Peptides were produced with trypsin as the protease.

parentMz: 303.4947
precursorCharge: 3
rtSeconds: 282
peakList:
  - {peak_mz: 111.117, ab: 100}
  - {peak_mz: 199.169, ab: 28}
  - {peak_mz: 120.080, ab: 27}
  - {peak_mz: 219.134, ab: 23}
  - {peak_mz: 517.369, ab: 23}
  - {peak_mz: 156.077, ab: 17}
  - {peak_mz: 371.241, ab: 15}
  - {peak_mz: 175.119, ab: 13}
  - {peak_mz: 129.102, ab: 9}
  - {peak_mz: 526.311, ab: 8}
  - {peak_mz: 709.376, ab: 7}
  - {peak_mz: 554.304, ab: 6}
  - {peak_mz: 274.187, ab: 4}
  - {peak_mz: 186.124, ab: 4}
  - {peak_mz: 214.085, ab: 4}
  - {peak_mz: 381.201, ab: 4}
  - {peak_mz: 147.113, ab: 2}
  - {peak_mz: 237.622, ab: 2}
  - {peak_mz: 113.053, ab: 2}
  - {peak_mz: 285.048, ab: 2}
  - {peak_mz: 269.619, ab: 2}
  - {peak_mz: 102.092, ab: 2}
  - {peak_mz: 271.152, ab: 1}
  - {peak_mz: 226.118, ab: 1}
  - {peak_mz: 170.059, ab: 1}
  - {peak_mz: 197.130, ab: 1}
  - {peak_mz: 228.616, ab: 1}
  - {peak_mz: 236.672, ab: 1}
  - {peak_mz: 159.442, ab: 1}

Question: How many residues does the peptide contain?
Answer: Residue count: 7.

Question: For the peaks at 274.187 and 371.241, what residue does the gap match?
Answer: Measured gap 97.054 versus residue mass 97.053: a match to proline (P).

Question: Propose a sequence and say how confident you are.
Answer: FM(ox)KDPVR (0.95)

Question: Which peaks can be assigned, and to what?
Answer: 120.080 [imm. F], 175.119 [y1], 186.124 [y3²⁺], 269.619 [b4²⁺], 274.187 [y2], 371.241 [y3], 381.201 [y6²⁺]

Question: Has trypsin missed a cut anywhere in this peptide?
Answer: 1 missed: after K3.